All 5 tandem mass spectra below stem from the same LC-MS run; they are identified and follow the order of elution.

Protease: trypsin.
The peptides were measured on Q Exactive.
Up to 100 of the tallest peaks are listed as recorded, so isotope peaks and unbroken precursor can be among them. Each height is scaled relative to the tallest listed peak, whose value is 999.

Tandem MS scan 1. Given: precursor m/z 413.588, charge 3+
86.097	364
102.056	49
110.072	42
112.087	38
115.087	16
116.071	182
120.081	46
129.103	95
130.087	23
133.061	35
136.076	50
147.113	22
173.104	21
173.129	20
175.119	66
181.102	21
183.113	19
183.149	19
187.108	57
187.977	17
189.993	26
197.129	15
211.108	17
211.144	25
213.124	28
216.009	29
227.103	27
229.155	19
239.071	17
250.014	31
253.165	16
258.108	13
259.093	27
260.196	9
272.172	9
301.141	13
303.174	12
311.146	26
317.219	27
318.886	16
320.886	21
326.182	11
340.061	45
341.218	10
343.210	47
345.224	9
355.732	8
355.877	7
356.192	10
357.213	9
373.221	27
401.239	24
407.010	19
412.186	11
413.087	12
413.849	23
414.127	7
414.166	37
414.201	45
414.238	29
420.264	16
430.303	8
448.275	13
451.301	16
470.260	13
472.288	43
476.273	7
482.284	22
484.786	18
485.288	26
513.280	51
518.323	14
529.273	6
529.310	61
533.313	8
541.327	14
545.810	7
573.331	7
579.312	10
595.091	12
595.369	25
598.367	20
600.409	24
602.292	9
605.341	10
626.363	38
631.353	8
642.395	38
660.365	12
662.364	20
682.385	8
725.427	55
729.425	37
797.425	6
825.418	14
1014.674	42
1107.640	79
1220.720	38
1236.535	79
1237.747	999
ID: IRENIIRPAR via the M+1 peak
Estimated probability: 0.95
Competing matches: none in contention
Explained intensity: 49%
Ions assigned: 175.119 y1+ +R, 343.210 y3+ +PA, 420.264 y7++, 484.786 y8++ +E, 513.280 b4+, 626.363 b5+ +I, 448.275 b7++ +IR, 326.182 y3-NH3+, 482.284 y4-NH3+, 595.369 y5-NH3+, 476.273 y8-NH3++, 1107.640 y9-NH3+, 253.165 b2-NH3+, 485.288 a4+, 598.367 a5+, 1237.747 precursor+, 341.218 int NII, 470.260 int ENII, 86.097 imm. L/I, 102.056 imm. E, 112.087 imm. R-NH3

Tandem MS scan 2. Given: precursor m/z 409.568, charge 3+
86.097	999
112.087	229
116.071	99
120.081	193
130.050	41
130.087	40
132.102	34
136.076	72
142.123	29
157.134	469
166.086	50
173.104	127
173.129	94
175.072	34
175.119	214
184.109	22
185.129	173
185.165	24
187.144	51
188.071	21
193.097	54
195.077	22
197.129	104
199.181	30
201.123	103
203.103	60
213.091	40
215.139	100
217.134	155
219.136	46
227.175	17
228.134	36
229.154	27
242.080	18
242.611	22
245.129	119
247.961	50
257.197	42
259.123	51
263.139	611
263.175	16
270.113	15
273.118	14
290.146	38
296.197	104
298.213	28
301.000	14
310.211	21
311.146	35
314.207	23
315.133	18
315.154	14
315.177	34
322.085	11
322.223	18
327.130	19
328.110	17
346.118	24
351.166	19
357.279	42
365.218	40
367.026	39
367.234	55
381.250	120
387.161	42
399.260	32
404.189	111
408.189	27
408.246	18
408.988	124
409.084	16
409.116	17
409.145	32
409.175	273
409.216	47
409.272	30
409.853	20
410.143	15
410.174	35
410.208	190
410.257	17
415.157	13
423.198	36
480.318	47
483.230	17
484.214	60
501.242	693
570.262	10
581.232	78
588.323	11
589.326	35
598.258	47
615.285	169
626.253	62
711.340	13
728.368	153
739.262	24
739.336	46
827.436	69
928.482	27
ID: AILTVLNPNDR via the M+1 peak
Estimated probability: 0.99
Competing matches: none in contention
Explained intensity: 55%
Ions assigned: 175.119 y1+ +R, 290.146 y2+ +D, 404.189 y3+ +N, 501.242 y4+ +P, 615.285 y5+ +N, 728.368 y6+ +L, 827.436 y7+ +V, 928.482 y8+ +T, 185.129 b2+ +AI, 298.213 b3+ +L, 399.260 b4+ +T, 273.118 y2-NH3+, 387.161 y3-NH3+, 483.230 y4-H2O+, 484.214 y4-NH3+, 242.611 y4-NH3++, 598.258 y5-NH3+, 711.340 y6-NH3+, 381.250 b4-H2O+, 480.318 b5-H2O+, 157.134 a2+, 173.129 int TV-CO, 187.144 int LT-CO, 197.129 int LT-H2O, 199.181 int IL-CO, 201.123 int TV, 215.139 int LT, 227.175 int IL, 228.134 int LN, 296.197 int LTV-H2O, 314.207 int LTV, 327.130 int PND, 86.097 imm. L/I, 112.087 imm. R-NH3

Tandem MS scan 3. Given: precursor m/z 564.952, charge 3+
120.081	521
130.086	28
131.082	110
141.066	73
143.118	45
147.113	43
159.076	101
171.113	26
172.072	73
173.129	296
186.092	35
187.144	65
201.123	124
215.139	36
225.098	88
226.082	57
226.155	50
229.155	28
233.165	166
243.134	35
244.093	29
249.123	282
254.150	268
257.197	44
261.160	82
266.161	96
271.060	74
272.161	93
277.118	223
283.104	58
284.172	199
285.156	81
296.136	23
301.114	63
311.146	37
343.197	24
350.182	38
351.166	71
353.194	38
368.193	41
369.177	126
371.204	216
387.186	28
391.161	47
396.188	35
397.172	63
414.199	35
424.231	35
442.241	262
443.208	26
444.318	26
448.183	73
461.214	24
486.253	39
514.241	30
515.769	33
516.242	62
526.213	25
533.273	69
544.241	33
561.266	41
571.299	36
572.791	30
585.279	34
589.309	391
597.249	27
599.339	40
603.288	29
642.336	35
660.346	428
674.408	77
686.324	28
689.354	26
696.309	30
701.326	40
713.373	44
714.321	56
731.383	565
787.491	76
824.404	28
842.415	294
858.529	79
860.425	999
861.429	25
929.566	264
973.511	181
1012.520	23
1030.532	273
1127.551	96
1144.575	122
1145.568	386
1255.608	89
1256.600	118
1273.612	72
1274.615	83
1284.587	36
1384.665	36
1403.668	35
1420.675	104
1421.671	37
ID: GTIFENGIEAAFASHK via the M+1 peak
Estimated probability: 0.99
Competing matches: none in contention
Explained intensity: 78%
Ions assigned: 147.113 y1+ +K, 284.172 y2+ +H, 371.204 y3+ +S, 442.241 y4+ +A, 589.309 y5+ +F, 660.346 y6+ +A, 731.383 y7+ +A, 860.425 y8+ +E, 973.511 y9+ +I, 1030.532 y10+ +G, 515.769 y10++, 1144.575 y11+ +N, 572.791 y11++, 1273.612 y12+ +E, 1420.675 y13+ +F, 159.076 b2+ +GT, 272.161 b3+ +I, 130.086 y1-NH3+, 266.161 y2-H2O+, 353.194 y3-H2O+, 424.231 y4-H2O+, 571.299 y5-H2O+, 642.336 y6-H2O+, 713.373 y7-H2O+, 842.415 y8-H2O+, 1012.520 y10-H2O+, 1127.551 y11-NH3+, 1255.608 y12-H2O+, 1256.600 y12-NH3+, 1403.668 y13-NH3+, 141.066 b2-H2O+, 254.150 b3-H2O+, 701.326 b7-H2O+, 131.082 a2+, 143.118 int GI-CO, 171.113 int GI, 172.072 int NG, 187.144 int TI-CO, 215.139 int TI, 225.098 int SH, 226.082 int EN-H2O, 233.165 int IF-CO, 243.134 int IE, 244.093 int EN, 249.123 int FE-CO, 261.160 int IF, 277.118 int FE, 283.104 int ENG-H2O, 285.156 int NGI, 296.136 int ASH, 301.114 int ENG, 391.161 int FEN, 414.199 int ENGI, 448.183 int FENG, 120.081 imm. F, 861.429 y8+ 13C, 1145.568 y11+ 13C, 1274.615 y12+ 13C, 1421.671 y13+ 13C

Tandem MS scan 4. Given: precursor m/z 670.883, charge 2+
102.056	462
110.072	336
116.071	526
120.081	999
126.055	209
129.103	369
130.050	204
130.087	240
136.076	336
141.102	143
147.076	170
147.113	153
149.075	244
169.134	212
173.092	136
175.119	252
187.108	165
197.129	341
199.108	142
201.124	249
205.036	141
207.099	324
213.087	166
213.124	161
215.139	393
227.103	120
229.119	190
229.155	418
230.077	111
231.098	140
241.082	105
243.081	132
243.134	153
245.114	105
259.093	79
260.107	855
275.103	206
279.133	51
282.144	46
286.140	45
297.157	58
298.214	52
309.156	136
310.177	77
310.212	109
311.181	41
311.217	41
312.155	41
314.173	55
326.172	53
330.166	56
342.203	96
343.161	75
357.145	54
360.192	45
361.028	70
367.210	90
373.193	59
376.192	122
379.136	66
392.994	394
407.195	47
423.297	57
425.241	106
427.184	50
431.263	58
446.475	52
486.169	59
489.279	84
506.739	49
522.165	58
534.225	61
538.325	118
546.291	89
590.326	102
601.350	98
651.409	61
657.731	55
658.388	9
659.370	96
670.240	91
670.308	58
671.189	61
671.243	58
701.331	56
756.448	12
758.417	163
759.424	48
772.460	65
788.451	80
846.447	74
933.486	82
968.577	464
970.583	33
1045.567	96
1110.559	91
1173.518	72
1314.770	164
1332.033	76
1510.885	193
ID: MQLPVLIDLNGK
Estimated probability: 0.99
Competing matches: none in contention
Explained intensity: 18%
Ions assigned: 147.113 y1+ +K, 431.263 y4+ +LNG, 546.291 y5+ +D, 659.370 y6+ +I, 772.460 y7+ +L, 968.577 y9+ +PV, 260.107 b2+ +MQ, 373.193 b3+ +L, 129.103 y1-H2O+, 130.087 y1-NH3+, 187.108 y2-NH3+, 243.081 b2-NH3+

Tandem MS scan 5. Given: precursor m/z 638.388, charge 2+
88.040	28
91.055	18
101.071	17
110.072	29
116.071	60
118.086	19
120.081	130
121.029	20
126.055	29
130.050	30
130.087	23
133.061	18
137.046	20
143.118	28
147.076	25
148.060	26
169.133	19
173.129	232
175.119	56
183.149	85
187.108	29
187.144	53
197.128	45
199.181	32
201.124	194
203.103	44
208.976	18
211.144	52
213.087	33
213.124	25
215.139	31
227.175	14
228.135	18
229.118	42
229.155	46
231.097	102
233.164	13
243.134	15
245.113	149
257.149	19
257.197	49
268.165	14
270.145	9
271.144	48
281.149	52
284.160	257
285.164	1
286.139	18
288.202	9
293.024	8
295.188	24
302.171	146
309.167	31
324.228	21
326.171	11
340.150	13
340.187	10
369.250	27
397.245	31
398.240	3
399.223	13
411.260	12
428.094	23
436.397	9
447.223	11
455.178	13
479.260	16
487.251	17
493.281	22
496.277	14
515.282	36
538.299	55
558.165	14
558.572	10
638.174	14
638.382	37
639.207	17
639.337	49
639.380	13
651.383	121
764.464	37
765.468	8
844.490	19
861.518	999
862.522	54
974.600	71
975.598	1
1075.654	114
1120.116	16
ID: SLTLPILSYLR
Estimated probability: 0.99
Competing matches: none in contention
Explained intensity: 61%
Ions assigned: 175.119 y1+ +R, 288.202 y2+ +L, 538.299 y4+ +SY, 651.383 y5+ +L, 764.464 y6+ +I, 861.518 y7+ +P, 974.600 y8+ +L, 1075.654 y9+ +T, 201.124 b2+ +SL, 302.171 b3+ +T, 844.490 y7-NH3+, 284.160 b3-H2O+, 397.245 b4-H2O+, 173.129 a2+, 183.149 int LP-CO, 187.144 int LT-CO, 197.128 int LT-H2O, 199.181 int IL-CO, 211.144 int LP, 215.139 int LT, 227.175 int IL, 324.228 int LPI, 411.260 int PILS, 285.164 b3-H2O+ 13C, 765.468 y6+ 13C, 862.522 y7+ 13C, 975.598 y8+ 13C